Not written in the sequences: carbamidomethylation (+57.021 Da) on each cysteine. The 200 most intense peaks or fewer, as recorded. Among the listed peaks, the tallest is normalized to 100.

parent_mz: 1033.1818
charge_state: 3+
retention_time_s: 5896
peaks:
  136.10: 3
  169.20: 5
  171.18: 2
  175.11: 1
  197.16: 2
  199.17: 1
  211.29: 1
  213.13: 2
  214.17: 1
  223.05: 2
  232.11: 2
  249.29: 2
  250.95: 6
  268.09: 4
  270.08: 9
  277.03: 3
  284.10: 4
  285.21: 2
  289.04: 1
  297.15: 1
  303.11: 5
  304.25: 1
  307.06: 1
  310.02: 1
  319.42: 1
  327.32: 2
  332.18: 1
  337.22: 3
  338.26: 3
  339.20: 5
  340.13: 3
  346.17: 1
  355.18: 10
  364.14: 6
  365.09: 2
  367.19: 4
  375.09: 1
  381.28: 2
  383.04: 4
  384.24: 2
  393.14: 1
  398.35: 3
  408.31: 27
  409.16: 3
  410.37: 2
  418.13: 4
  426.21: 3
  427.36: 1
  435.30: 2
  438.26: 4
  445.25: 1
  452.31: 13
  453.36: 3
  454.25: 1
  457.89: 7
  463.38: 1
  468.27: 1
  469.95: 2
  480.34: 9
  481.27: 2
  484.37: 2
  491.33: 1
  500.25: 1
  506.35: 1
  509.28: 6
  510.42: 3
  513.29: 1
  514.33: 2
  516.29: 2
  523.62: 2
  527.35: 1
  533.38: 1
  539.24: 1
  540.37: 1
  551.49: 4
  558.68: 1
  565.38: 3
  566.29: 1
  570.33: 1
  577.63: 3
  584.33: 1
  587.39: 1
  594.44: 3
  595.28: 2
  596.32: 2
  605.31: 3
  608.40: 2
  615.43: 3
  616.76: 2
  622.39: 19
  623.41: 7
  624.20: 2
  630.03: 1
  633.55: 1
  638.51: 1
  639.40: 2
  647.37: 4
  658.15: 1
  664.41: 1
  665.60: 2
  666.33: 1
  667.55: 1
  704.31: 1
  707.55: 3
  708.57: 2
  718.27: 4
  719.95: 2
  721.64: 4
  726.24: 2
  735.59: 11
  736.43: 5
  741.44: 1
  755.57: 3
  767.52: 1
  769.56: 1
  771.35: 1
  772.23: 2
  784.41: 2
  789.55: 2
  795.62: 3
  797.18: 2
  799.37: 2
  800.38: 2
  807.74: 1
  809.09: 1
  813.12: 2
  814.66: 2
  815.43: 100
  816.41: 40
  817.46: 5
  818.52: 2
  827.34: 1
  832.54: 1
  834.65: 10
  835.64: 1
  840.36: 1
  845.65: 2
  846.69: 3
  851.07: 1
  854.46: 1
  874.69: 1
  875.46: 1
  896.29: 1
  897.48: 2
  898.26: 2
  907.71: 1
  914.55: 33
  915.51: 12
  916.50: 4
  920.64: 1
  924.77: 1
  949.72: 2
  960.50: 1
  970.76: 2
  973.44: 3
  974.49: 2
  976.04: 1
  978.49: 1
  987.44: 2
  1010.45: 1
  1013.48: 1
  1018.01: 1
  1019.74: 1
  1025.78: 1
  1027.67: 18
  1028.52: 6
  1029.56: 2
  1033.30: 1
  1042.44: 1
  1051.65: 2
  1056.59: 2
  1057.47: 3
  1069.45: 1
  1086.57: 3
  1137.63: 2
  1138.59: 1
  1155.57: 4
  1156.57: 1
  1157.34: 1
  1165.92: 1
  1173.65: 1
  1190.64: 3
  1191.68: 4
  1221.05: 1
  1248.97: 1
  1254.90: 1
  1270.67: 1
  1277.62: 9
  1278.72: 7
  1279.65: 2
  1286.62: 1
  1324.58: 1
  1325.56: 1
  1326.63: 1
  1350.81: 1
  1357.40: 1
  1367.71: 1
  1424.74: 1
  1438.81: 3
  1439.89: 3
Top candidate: LGIPVAAIVDTNCNPDGISYIVPANDDAGR
Confidence in the match: firm
Other candidates: -
Modified residues: only the fixed ones | Elemental formula: C133H213N37O46S | Monoisotopic mass: 3096.5186 Da | Explained intensity: 50% | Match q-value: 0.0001 | Observed mass: 3096.524 Da | Stretches of unproven order: L1-V5, D10-N14, P15-I18, S19-Y20, N25-D27, A28-R30
Peaks accounted for: 303.11 is y3 | 647.37 is y6 | 718.27 is y7 | 815.43 is y8 | 408.31 is y8^2+ | 914.55 is y9 | 1027.67 is y10 | 1277.62 is y12 | 480.34 is b5 | 551.49 is b6 | 622.39 is b7 | 735.59 is b8 | 834.65 is b9 | 1438.81 is b14 | 897.48 is y9-NH3 | 452.31 is a5 | 136.10 is imm. Y | 481.27 is b5 isotope | 623.41 is b7 isotope | 736.43 is b8 isotope | 816.41 is y8 isotope | 835.64 is b9 isotope | 915.51 is y9 isotope | 1028.52 is y10 isotope | 1278.72 is y12 isotope

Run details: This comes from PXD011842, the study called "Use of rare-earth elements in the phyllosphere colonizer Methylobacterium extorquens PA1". organism=Methylorubrum extorquens PA1. Proteins were proteolysed with trypsin. Setup: Orbitrap Fusion, HCD. Expect fragment mass errors of up to 0.5 m/z.